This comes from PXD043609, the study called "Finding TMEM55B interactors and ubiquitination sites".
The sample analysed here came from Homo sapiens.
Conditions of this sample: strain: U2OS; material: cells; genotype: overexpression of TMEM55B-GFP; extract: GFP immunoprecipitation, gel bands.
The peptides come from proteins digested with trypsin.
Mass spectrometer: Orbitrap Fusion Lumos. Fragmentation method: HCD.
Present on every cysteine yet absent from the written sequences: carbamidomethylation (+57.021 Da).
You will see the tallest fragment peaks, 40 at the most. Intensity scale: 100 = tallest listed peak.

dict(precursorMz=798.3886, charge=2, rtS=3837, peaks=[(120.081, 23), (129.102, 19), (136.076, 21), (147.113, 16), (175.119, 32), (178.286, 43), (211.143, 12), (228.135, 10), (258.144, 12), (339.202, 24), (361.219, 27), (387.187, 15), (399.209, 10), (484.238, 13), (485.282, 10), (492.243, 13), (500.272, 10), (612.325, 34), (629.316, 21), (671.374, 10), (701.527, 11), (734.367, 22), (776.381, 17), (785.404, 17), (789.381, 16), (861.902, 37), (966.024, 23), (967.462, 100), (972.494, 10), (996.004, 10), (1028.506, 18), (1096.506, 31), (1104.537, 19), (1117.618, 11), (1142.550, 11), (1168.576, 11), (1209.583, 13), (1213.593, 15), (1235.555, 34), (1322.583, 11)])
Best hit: SGLELEPEEPPGWR
Assignment confidence: 99%
Elemental formula: C71H106N18O24
Share of listed intensity explained: 37%
Cleavages seen: 6 of 13
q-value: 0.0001
Neutral mass: 1594.763 Da
Order not shown by the fragments: S1-L3, P7-E9, P10-W13
Annotation:
ion	m/z
y_1	175.119
b_3	258.144
b_4	387.187
y_8^2+	484.238
b_5	500.272
y_5	612.325
b_6	629.316
parent-H2O^2+	789.381
y_8	967.462
y_9	1096.506
y_10	1209.583